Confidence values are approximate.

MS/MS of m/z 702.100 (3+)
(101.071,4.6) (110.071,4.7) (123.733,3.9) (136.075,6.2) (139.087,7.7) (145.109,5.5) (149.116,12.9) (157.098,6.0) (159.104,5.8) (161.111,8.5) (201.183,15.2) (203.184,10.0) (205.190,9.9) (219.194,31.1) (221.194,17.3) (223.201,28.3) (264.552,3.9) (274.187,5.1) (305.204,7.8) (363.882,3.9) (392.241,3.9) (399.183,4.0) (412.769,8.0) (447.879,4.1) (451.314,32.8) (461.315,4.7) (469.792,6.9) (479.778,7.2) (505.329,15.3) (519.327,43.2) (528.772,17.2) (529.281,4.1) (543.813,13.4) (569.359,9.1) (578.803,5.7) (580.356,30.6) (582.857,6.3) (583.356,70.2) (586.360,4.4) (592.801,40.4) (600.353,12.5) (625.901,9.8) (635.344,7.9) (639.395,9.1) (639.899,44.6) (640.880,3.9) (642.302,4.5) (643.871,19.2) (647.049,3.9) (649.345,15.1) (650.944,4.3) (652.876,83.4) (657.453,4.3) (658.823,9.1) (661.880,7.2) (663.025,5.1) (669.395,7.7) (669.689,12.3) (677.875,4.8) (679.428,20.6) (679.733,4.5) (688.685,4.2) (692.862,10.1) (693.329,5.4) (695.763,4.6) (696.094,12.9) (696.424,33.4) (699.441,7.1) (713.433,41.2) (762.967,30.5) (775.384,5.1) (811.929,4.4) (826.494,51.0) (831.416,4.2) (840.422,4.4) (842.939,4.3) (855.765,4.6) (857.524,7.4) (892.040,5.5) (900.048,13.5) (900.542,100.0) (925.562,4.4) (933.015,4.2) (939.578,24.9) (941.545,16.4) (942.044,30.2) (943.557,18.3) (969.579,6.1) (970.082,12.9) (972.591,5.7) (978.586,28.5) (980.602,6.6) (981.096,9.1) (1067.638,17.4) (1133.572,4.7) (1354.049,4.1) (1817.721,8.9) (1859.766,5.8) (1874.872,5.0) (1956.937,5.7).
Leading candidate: [iTRAQ8plex]-SK[iTRAQ8plex]NVQIFVEK[iTRAQ8plex] - 99%
Modifications: an iTRAQ 8-plex tag on the N-terminus, an iTRAQ 8-plex tag on K2 and an iTRAQ 8-plex tag on K10; Cleavages seen: 9 of 9; Precursor neutral mass: 2103.278 Da; Order taken from the database: none
Ions assigned:
immonium Q: 101.071
b_1: 392.241
b_2++: 412.769
y_1: 451.314
b_3++: 469.792
b_4++: 519.327
y_2: 580.356
b_5++: 583.356
b_6++: 639.899
y_8++: 640.880
y_3: 679.428
p-H2O+++: 696.094
p-NH3+++: 696.424
b_7++: 713.433
b_8++: 762.967
y_4: 826.494
y_5: 939.578
y_6: 1067.638

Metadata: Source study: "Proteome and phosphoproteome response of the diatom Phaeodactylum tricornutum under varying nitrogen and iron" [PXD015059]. The biological material was derived from Phaeodactylum tricornutum. Sample conditions: material: cells; fraction: fraction 2. Mass spectrometer used: LTQ Orbitrap Velos.